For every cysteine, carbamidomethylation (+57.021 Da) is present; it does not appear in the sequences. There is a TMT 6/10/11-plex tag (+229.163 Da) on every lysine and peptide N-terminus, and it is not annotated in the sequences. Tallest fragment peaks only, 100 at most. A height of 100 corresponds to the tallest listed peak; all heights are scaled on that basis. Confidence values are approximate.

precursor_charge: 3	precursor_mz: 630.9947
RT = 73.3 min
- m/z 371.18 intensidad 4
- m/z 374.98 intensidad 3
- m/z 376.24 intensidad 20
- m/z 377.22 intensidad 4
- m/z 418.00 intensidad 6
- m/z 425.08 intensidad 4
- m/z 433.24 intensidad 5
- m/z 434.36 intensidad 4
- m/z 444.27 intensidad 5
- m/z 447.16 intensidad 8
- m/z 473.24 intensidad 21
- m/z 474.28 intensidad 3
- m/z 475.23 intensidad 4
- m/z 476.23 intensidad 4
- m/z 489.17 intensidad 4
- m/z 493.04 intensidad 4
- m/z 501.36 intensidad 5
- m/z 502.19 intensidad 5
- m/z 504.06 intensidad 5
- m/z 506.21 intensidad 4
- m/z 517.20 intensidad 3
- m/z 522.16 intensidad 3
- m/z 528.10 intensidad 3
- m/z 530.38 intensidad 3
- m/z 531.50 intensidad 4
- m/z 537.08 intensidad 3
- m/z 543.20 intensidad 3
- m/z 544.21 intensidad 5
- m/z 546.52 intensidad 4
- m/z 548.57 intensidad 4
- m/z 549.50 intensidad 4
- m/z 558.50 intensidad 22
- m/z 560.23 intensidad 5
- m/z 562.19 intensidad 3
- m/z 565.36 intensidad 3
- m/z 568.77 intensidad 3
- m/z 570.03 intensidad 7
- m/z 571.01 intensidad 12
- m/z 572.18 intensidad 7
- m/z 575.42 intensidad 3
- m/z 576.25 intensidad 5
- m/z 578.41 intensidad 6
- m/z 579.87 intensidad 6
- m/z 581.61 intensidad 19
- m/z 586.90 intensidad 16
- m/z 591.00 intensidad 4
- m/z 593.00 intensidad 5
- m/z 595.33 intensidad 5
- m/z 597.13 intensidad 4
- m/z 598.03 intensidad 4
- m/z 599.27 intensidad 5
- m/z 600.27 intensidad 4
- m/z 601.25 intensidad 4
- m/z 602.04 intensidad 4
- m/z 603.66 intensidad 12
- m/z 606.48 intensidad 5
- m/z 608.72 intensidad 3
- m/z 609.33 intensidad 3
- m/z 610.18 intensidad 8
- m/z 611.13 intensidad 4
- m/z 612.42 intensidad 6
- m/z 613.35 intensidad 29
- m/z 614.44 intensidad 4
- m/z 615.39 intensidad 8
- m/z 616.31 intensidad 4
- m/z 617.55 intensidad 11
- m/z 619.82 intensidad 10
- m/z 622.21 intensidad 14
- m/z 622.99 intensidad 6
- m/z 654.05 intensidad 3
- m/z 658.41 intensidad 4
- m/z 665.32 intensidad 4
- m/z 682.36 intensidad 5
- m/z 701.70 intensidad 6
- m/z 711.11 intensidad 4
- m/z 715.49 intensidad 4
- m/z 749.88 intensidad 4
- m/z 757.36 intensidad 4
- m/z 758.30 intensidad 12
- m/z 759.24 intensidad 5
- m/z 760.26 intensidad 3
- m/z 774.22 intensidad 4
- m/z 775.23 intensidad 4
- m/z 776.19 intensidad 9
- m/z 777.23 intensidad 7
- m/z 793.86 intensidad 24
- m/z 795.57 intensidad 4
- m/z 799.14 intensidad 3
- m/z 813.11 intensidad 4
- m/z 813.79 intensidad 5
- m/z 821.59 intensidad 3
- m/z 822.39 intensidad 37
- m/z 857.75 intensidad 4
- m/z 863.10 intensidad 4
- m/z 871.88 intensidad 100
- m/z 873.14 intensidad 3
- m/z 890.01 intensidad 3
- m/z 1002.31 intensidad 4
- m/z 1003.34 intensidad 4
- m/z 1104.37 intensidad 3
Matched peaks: y8+ (776.19), b4+ (658.41), b8++ (558.50), b9++ +G (586.90), b13++ (793.86), b14++ +G (822.39), b15++ +V (871.88), b12++ or y8-H2O+ (758.30)
Call: VIESTQDLGNDLAGVM
Confidence: 0.80
Other candidates: other (0.20)

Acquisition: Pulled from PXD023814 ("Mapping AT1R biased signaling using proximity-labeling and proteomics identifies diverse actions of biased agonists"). Sample origin: Homo sapiens. Sample conditions: material: cells (streptavidin-enriched proximity-labeled proteins); genotype: doxycycline-inducible AT1R-APEX overexpression; extract: biotin-streptavidin enrichment; method: TMT multiplexed labeling, Orbitrap. The peptides come from proteins digested with trypsin. The technique used to fragment the peptides was CID. Fragment m/z values are accurate only to about 0.5.